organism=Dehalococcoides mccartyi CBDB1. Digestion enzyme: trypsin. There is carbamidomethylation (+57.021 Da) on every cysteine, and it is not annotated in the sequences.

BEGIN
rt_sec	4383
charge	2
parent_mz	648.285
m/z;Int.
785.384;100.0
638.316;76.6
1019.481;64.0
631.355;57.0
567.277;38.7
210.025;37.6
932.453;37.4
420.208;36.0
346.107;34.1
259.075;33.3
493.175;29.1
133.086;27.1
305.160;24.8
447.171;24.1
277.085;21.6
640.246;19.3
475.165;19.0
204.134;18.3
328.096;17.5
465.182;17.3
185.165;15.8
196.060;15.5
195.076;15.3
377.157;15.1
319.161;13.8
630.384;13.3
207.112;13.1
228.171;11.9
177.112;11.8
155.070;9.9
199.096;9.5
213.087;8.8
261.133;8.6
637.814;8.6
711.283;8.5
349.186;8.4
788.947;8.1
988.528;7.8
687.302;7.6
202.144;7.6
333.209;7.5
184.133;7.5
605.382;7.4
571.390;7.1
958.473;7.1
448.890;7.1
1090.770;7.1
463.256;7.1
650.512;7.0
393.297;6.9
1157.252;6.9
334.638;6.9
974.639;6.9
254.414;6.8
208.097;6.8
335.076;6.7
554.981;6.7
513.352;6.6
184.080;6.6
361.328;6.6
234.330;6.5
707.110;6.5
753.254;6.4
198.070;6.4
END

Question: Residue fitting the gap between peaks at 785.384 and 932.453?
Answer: The match is phenylalanine (F): gap 147.069, residue mass 147.068.

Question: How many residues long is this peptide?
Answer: The peptide has 11 residues.

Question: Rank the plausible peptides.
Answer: EM(+15.99)SFFAFTDGK
How sure: almost certain

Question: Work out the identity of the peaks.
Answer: y2 (204.134); b2-CH4SO (213.087); b2-H2O (259.075); b2 (277.085); y3 (319.161); b3-H2O (346.107); y4 (420.208); b4-H2O (493.175); y5 (567.277); y6 (638.316); b5-H2O (640.246); b6-H2O (711.283); y7 (785.384); y8 (932.453); y9 (1019.481)

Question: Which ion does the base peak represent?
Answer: The peak at m/z 785.384 is assigned to y7, which represents the last 7 residues (FAFTDGK), charge 1+.

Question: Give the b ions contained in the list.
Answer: b2.

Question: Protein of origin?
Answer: Phosphoribosylamine--glycine ligase (purD, A0A916P4V0), residues 192 to 202.